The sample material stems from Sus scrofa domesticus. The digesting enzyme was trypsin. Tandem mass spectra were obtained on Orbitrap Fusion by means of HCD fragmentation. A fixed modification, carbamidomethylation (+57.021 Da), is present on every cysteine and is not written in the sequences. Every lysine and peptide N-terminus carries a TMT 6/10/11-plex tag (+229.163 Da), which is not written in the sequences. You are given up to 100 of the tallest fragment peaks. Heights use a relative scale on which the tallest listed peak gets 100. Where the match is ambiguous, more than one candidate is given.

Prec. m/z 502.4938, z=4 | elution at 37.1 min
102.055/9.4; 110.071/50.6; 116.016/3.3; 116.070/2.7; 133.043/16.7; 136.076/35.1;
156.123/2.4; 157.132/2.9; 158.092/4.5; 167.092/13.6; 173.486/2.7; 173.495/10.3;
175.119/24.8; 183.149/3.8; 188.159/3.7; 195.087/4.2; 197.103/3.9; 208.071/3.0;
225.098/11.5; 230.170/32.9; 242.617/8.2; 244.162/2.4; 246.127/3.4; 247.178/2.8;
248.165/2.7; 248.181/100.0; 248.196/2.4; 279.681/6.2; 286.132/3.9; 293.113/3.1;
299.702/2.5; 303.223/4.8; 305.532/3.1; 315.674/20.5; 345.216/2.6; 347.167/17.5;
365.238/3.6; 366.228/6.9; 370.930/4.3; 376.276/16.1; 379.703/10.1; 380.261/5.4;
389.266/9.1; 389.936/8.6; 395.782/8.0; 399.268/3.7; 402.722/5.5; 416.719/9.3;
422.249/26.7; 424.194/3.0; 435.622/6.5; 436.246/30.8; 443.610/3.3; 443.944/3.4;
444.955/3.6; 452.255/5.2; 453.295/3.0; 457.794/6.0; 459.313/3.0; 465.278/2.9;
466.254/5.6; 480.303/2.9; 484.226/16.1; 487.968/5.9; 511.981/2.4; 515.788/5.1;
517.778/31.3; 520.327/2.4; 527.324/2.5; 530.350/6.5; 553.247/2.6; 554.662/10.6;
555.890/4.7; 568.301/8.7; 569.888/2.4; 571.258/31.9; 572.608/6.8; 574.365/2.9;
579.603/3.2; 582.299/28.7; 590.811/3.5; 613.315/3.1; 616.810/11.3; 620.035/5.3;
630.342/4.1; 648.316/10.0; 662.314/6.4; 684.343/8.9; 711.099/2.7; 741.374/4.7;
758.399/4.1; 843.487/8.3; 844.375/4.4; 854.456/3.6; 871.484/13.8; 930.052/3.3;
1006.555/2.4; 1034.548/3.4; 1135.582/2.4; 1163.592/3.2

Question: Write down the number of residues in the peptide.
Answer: 15 residues in total.

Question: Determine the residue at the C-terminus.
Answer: Arginine (R).

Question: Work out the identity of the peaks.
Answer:
mz,ion
175.119,y1 +R
347.167,y3 +GD
484.226,y4 +H
242.617,y4²⁺
571.258,y5 +S
286.132,y5²⁺
684.343,y6 +I
844.375,y7 +C
630.342,b3 +RED
315.674,b3²⁺
758.399,b5 +AG
379.703,b5²⁺
871.484,b6 +L
436.246,b6²⁺
1034.548,b7 +Y
517.778,b7²⁺
1163.592,b8 +E
582.299,b8²⁺
662.314,b9²⁺ +C
158.092,y1-NH3
553.247,y5-H2O
613.315,b3-NH3
741.374,b5-NH3
854.456,b6-NH3
843.487,a6
1006.555,a7
167.092,HG-CO internal
195.087,HG internal
197.103,SH-CO internal
225.098,SH internal
293.113,YE internal
102.055,imm. E
110.071,imm. H
133.043,imm. C(cam)
136.076,imm. Y
230.170,cleaved tag

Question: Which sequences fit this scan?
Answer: REDAGLYECISHGDR
How sure: very high, 99%

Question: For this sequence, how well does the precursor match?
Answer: Calculated m/z: 502.4942; error: -0.9 ppm.